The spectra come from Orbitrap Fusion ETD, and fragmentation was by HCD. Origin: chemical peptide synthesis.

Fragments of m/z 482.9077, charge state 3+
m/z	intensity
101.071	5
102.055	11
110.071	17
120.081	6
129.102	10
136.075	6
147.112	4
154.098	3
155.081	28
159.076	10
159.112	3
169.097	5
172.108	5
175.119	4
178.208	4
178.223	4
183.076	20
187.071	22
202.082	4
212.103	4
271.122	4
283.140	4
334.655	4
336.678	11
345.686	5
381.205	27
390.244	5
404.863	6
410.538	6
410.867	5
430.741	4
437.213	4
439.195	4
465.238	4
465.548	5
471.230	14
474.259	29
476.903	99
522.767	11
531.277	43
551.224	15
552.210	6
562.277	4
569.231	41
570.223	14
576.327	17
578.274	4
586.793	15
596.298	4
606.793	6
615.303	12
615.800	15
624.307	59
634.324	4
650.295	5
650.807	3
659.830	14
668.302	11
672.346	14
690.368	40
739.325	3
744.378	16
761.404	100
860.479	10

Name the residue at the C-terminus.
Lysine, written K.

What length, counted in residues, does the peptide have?
Residues: 13.

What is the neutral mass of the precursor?
1445.701 Da, where the mass equals 3 times (m/z − 1.00728).

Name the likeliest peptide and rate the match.
#1 QAGENSVANWRSK, probability 0.99

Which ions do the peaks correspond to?
147.112: y(1), 390.244: y(3), 576.327: y(4), 690.368: y(5), 345.686: y(5)^2+, 761.404: y(6), 381.205: y(6)^2+, 860.479: y(7), 430.741: y(7)^2+, 474.259: y(8)^2+, 531.277: y(9)^2+, 624.307: y(11)^2+, 659.830: y(12)^2+, 650.807: b(12)^2+, 129.102: y(1)-H2O, 672.346: y(5)-H2O, 336.678: y(5)-H2O^2+, 744.378: y(6)-NH3, 522.767: y(9)-NH3^2+, 586.793: y(10)-H2O^2+, 615.303: y(11)-H2O^2+, 615.800: y(11)-NH3^2+, 183.076: b(2)-NH3, 569.231: b(6)-H2O, 570.223: b(6)-NH3, 668.302: b(7)-H2O, 739.325: b(8)-H2O, 101.071: a(1), 172.108: a(2), 476.903: precursor-H2O^3+, 159.076: GE-CO internal, 187.071: GE internal, 202.082: NS internal, 471.230: VANW internal, 102.055: imm E

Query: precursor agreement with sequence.
The m/z should be 482.9077 in theory, so the error is +0.1 ppm.

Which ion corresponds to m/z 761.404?
m/z: 761.404 | Ion: y(6) | Description: the last 6 residues (ANWRSK), charge 1+

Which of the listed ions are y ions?
y1, y3, y4, y5, y6, y7, y8, y9, y11 and y12.